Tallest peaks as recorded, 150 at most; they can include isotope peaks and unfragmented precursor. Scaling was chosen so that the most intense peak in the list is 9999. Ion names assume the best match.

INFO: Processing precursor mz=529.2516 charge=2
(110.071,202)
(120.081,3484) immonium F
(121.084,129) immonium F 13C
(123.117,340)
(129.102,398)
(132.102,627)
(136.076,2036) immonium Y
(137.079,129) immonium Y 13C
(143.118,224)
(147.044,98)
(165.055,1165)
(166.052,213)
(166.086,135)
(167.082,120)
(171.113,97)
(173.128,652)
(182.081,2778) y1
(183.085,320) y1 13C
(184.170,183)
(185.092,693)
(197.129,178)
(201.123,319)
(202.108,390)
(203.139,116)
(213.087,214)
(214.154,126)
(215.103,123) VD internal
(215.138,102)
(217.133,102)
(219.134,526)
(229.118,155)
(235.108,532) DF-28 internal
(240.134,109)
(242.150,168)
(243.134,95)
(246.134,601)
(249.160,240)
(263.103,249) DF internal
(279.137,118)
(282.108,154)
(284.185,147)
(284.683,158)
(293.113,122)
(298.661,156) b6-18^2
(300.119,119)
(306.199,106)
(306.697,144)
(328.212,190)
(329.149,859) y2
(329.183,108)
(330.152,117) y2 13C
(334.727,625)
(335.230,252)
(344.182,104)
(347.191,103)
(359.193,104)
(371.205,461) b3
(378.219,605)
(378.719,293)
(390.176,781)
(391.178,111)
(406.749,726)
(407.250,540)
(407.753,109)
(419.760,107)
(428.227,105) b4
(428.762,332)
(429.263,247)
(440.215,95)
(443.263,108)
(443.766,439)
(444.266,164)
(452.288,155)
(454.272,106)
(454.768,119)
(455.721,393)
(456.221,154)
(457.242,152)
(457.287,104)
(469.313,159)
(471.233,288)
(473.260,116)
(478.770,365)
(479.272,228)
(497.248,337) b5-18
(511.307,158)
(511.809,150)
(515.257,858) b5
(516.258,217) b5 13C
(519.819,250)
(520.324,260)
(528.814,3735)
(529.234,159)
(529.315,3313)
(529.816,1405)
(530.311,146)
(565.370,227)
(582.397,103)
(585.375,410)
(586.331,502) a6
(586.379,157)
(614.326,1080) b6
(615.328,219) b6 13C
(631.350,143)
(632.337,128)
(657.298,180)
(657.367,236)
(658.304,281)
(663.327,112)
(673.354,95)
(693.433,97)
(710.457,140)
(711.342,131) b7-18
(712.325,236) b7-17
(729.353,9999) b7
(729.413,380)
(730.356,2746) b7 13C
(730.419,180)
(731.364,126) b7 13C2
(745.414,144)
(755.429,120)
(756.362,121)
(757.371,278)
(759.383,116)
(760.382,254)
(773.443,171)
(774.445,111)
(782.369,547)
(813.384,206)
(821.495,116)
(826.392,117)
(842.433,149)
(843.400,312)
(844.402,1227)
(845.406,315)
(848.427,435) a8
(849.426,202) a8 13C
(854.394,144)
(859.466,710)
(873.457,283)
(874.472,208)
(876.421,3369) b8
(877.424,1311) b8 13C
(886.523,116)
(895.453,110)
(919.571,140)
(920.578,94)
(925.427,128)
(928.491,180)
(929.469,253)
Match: RVDGSVDFY
Probability correct: 99%
Modified residues: none; Formula: C47H68N12O16; Intensity explained: 47%; Bond coverage: 6 of 8; Protein's organism: Homo sapiens; Neutral mass: 1056.489 Da

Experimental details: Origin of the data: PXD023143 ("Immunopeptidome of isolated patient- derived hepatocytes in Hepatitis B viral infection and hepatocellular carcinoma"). The sample was sourced from Homo sapiens. Prep note: protease digestion skipped. Mass spectrometer Orbitrap Fusion Lumos, fragmentation HCD.